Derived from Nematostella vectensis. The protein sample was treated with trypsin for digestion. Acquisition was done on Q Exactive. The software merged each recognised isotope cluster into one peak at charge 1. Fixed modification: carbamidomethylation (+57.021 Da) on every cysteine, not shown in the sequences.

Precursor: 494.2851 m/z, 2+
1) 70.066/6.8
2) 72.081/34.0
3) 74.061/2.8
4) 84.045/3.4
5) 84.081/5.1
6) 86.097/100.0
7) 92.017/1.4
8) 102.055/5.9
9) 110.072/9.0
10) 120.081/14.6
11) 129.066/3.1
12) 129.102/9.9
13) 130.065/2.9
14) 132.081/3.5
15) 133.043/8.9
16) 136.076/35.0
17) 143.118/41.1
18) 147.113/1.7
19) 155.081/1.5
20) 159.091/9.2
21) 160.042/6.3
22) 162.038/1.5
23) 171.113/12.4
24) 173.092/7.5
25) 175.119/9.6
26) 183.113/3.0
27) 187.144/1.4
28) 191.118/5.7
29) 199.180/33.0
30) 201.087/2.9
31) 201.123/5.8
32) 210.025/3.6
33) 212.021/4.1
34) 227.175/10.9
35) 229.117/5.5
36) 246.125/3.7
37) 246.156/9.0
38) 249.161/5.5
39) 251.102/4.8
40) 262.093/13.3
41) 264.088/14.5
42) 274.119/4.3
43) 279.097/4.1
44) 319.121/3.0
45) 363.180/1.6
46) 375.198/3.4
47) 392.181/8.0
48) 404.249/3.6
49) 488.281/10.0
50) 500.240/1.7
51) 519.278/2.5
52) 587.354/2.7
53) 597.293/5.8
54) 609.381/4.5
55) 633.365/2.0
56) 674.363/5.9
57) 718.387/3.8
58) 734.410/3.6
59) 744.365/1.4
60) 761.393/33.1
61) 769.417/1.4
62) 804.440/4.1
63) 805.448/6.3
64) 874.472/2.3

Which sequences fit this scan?
LLSWLEAR 99%

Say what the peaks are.
175.119 (y1), 246.156 (y2), 375.198 (y3), 488.281 (y4), 674.363 (y5), 761.393 (y6), 874.472 (y7), 227.175 (b2), 744.365 (y6-NH3), 199.180 (a2), 84.045 (E-H2O immonium), 86.097 (L/I immonium), 102.055 (E immonium), 159.091 (W immonium)

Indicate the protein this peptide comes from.
Clathrin heavy chain (NEMVEDRAFT_v1g163153, A7RVC0), residues 859 to 866.